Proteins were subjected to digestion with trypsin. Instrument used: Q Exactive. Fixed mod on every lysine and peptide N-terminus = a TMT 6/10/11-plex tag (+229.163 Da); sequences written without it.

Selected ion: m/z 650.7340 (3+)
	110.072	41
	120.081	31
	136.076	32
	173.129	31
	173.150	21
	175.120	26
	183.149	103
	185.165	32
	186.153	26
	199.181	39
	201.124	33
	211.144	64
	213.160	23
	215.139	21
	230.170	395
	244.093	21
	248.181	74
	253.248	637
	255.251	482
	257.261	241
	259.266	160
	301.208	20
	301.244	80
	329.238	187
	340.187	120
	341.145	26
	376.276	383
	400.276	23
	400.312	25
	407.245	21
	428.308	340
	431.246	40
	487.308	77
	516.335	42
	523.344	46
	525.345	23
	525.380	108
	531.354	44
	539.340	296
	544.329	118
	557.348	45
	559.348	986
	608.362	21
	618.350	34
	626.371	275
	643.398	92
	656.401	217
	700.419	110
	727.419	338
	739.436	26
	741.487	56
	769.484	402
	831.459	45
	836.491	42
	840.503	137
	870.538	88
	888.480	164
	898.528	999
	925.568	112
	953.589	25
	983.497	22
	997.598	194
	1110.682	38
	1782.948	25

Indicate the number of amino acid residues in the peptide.
It has 13 residues.

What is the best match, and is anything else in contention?
VVMPLEVLLTSYK (0.99)

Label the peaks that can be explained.
898.528 is b6; 559.348 is b3; 769.484 is b5; 230.170 is intact tag; 376.276 is y1; 428.308 is b2; 727.419 is y4; 539.340 is y2; 626.371 is y3; 656.401 is b4; 997.598 is b7; 329.238 is b1; 840.503 is y5; 340.187 is int PLE; 183.149 is int PL-CO; 870.538 is a6; 301.244 is a1; 211.144 is int PL; 741.487 is a5; 531.354 is a3; 1110.682 is b8; 136.076 is imm. Y; 185.165 is int VL-CO; 400.312 is a2; 953.589 is y6; 213.160 is int VL; 215.139 is int LT; 608.362 is y3-H2O

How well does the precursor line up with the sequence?
Since the calculated m/z is 650.7298, the error works out to +6.4 ppm.